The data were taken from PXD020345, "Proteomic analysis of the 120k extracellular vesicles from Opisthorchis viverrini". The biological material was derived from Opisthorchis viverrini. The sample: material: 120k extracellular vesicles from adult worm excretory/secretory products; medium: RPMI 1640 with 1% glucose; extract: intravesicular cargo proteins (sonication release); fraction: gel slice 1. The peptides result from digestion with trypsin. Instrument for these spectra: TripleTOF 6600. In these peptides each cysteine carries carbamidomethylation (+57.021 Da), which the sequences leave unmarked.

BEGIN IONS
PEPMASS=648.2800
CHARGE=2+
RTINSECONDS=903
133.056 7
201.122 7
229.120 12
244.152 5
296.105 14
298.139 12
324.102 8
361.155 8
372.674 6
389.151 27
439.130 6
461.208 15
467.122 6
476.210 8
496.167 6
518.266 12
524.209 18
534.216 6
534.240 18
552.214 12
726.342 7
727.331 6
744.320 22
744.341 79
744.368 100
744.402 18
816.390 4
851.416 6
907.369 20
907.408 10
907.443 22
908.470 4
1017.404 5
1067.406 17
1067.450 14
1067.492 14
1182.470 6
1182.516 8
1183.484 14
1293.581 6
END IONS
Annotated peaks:
a2	201.122
b2	229.120
a3	361.155
y7++	372.674
b3	389.151
internal-DCY	439.130
y5	518.266
y9++	534.216
b4	552.214
y7-H2O	726.342
y7-NH3	727.331
y7	744.341
b7	907.369
y8	907.408
b9-H2O	1017.404
y9	1067.450
y10	1182.470
Top candidate: LDCYPEEGANK, probability 99%
Modified residues: only the fixed ones | Monoisotopic mass: 1294.5500 Da | Explained intensity: 41% | Bond coverage: 6 of 10 | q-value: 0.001 | Protein: P-type domain-containing protein (T265_03531, A0A074ZRA4) | Residues: 38-48 | Organism: Opisthorchis viverrini | Observed mass: 1294.545 Da